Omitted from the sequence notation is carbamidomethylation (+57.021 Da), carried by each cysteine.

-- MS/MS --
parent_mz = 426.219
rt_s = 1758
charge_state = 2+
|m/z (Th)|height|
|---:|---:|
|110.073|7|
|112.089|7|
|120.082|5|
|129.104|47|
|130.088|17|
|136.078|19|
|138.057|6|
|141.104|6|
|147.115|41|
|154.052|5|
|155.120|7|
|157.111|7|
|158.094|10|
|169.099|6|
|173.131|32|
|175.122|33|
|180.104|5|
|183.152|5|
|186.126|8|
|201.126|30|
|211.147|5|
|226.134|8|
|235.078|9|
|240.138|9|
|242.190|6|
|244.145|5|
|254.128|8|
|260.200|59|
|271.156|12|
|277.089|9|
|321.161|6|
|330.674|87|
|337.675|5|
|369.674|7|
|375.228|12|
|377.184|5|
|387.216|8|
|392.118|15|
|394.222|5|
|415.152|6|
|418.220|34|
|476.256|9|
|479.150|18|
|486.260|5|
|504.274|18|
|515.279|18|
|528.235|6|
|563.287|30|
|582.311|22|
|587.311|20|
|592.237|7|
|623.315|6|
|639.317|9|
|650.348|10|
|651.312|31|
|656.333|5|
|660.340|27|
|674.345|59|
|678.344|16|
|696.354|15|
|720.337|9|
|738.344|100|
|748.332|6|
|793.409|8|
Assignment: LSM(ox)EDLK (almost certain)
PTMs: oxidation on M3
Chemical formula: C35H62N8O14S
Calculated mass: 850.4106 Da
Share of listed intensity explained: 51%
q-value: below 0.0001
Protein match: Transketolase (tkt, A0AAW8R8E8)
Location: 84-90
Protein's organism: Carnobacterium divergens
Residues the ladder does not order: none
Fragment ions:
147.12: y1
260.20: y2
375.23: y3
504.27: y4
651.31: y5
738.34: y6
369.67: y6²⁺
201.13: b2
592.24: b5
129.10: y1-H2O
130.09: y1-NH3
242.19: y2-H2O
486.26: y4-H2O
587.31: y5-CH4SO
674.35: y6-CH4SO
720.34: y6-H2O
337.68: y6-CH4SO²⁺
528.24: b5-CH4SO
173.13: a2
394.22: precursor-CH4SO²⁺
392.12: int M(ox)ED
479.15: int SM(ox)ED

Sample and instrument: Sample conditions: material: bacterial cells; medium: meat simulation medium; time: exponential growth phase. Proteins were digested with trypsin. Spectra were acquired by HCD fragmentation; the instrument was Q Exactive HF-X.